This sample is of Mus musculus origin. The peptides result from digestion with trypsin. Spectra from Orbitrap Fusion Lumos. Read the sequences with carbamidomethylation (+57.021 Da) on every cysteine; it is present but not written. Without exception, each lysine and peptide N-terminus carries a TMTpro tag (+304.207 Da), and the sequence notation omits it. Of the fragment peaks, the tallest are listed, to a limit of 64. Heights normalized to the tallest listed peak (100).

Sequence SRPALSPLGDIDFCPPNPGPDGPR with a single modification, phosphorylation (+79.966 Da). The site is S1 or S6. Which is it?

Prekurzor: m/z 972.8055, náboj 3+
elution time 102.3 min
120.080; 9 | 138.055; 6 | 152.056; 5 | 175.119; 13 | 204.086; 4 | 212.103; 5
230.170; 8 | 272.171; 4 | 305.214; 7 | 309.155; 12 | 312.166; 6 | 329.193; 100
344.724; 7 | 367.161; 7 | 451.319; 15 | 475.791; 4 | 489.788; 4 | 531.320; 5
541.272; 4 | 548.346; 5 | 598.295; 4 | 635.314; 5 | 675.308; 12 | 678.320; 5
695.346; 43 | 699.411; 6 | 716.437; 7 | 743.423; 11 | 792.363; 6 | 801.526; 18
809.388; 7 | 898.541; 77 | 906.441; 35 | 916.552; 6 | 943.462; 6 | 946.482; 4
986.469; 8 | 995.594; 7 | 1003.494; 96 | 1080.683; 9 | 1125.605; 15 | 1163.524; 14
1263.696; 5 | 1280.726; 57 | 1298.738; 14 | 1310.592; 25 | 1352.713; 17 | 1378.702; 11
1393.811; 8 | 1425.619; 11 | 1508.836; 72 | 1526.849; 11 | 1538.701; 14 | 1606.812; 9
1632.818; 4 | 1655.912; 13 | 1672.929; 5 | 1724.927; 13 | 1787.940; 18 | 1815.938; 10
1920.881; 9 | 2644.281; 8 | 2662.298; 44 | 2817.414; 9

The site is S6, and the peptide is written SRPALS[Phospho]PLGDIDFCPPNPGPDGPR. b2 at 548.346 and b4 at 716.437 can be matched with the modification on S6, but not with it on S1.

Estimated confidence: confident, 99%
Annotated peaks: y1 175.119 | y2 272.171 | y3 329.193 | y5 541.272 | y6 598.295 | y7 695.346 | y8 809.388 | y9 906.441 | y10 1003.494 | y11 1163.524 | y12 1310.592 | y13 1425.619 | y14 1538.701 | y18 1920.881 | b2 548.346 | b4 716.437 | b10 1378.702 | b12 1606.812 | y3-NH3 312.166 | y7-NH3 678.320 | y8-NH3 792.363 | y10-NH3 986.469 | b2-NH3 531.320 | b4-NH3 699.411 | b6-H3PO4 898.541 | b7-H3PO4 995.594 | b10-H3PO4 1280.726 | b11-H3PO4 1393.811 | b12-H3PO4 1508.836 | b13-H3PO4 1655.912 | b14-H3PO4 1815.938 | PN internal 212.103 | PPN internal 309.155 | PGPD internal 367.161 | immonium F 120.080 | whole tag 305.214